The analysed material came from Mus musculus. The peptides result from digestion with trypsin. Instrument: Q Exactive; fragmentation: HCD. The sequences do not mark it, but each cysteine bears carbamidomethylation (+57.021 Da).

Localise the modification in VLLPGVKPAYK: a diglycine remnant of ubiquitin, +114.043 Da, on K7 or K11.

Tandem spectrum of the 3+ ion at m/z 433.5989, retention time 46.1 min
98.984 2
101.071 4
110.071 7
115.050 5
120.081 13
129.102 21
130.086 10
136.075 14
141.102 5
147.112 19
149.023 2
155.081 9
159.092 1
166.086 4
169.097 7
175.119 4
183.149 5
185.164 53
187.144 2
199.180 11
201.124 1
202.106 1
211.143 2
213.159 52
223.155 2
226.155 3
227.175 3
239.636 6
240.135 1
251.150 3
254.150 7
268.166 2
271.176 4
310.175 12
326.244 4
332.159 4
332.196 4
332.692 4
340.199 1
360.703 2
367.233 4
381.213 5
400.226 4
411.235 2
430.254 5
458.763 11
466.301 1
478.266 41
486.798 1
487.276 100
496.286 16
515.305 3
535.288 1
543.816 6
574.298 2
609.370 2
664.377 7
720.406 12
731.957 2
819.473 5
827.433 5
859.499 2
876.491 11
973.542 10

Placement on K7 fits y1 at 147.112, y2 at 310.175 and y4 at 478.266; placement on K11 does not. site: K7 | peptide: VLLPGVK[+114.0429]PAYK.

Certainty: confident
Peak identities:
| m/z | ion |
|---|---|
| 147.112 | y1 +K |
| 310.175 | y2 +Y |
| 381.213 | y3 +A |
| 478.266 | y4 +P |
| 239.636 | y4++ |
| 720.406 | y5 +K[+114.0429] |
| 360.703 | y5++ |
| 819.473 | y6 +V |
| 876.491 | y7 +G |
| 973.542 | y8 +P |
| 487.276 | y8++ |
| 543.816 | y9++ +L |
| 213.159 | b2 +VL |
| 326.244 | b3 +L |
| 129.102 | y1-H2O |
| 130.086 | y1-NH3 |
| 486.798 | b9-NH3++ |
| 185.164 | a2 |
| 141.102 | PA-CO internal |
| 155.081 | PG internal |
| 169.097 | PA internal |
| 183.149 | LP-CO internal |
| 199.180 | LL-CO internal |
| 211.143 | LP internal |
| 227.175 | LL internal |
| 254.150 | PGV internal |
| 268.166 | LPG internal |
| 332.159 | PAY internal |
| 340.199 | K[+114.0429]P internal |
| 367.233 | LPGV internal |
| 411.235 | K[+114.0429]PA internal |
| 496.286 | PGVK[+114.0429] internal |
| 574.298 | K[+114.0429]PAY internal |
| 664.377 | PGVK[+114.0429]PA internal |
| 136.075 | imm(Y) |